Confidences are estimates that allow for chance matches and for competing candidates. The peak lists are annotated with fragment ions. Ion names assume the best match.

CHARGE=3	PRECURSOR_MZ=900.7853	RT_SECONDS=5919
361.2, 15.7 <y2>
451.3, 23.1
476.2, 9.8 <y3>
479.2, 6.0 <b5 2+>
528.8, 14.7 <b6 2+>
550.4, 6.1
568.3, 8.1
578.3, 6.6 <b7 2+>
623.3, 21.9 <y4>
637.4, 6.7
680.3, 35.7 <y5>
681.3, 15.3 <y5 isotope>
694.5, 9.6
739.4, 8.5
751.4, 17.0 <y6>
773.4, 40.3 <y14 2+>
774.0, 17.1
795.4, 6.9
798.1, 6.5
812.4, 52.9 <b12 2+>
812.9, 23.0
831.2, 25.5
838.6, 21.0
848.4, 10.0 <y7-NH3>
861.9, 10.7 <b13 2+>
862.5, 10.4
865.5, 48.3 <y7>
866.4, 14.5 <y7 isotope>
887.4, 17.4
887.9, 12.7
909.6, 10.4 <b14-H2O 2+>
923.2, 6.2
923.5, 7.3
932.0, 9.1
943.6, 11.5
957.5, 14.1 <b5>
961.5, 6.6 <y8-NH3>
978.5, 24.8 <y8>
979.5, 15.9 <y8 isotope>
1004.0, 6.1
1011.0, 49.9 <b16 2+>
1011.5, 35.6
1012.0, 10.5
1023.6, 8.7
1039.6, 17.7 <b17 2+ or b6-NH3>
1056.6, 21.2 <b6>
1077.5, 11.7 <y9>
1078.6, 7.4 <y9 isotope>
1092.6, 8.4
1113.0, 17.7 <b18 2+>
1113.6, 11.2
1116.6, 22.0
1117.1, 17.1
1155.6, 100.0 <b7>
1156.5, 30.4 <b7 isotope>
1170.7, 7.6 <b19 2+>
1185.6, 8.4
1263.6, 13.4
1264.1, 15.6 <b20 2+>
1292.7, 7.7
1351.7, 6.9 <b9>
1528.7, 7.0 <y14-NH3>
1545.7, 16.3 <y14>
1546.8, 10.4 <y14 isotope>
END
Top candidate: (tmtpro)-EM(ox)NFDVVPVSNAVLNAGFDWR (prob. 0.99)
Mods: a TMTpro tag on the N-terminus and oxidation on M2
Molecular formula: C115[13C]7H183N29[15N]2O36S
Calculated mass: 2699.3338 Da
Precursor error: +0.1 ppm
Intensity explained: 65%
Bonds covered: 13 of 20
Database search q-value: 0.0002
Organism: Streptomyces formicae
Order not fixed by the main ion series: E1-D5, P8-V9, S10-A12

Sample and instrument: The specimen is from Streptomyces formicae. Protein digestion was performed with trypsin. Data were collected with CID fragmentation on Orbitrap Eclipse. Expect fragment mass errors of up to 0.5 m/z.